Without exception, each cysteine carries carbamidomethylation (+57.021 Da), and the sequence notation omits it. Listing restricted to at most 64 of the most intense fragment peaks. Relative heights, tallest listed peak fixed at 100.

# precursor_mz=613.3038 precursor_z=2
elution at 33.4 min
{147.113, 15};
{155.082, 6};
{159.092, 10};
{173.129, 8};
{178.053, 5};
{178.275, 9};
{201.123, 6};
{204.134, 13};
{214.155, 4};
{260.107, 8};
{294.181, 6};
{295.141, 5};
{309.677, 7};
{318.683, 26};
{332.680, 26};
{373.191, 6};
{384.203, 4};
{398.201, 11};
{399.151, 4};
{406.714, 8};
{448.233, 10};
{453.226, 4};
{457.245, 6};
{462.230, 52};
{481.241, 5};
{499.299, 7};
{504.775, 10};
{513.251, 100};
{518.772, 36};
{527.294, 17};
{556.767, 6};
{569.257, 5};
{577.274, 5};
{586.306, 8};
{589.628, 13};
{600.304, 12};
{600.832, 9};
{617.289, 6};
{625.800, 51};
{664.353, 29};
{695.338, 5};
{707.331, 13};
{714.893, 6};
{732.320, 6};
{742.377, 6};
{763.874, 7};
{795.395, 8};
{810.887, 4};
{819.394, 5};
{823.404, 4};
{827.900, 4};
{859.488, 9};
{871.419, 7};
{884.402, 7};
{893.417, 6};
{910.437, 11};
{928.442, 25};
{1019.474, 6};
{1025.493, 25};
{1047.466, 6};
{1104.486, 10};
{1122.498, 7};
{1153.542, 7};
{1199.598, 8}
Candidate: LSPGEDAVYFK (probable)
Modifications: none
Elemental formula: C57H84N12O18
Monoisotopic mass: 1224.6027 Da
Share of listed intensity explained: 30%
Backbone bonds with an ion: 8 of 10
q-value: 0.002
Protein: Protocadherin Fat 3 (FAT3, Q8TDW7)
Position in protein: 411-421
Observed mass: 1224.593 Da
Order not fixed by the main ion series: D6-V8
Assignments: 147.113 y(1), 173.129 a(2), 201.123 b(2), 294.181 y(2), 399.151 int. PGED, 457.245 y(3), 481.241 int. AVYF, 513.251 y(9)^2, 556.767 y(10)^2, 569.257 int. PGEDAV, 742.377 y(6), 871.419 y(7), 910.437 y(8)-H2O, 928.442 y(8), 1025.493 y(9)

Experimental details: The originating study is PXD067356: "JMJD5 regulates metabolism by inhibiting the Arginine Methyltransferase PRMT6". Organisms in this study: Homo sapiens and Mus musculus. Sample details: genotype: JMJD5 wild type. The protease here was trypsin. Fragmentation was carried out by HCD, with Orbitrap Fusion Lumos as the instrument.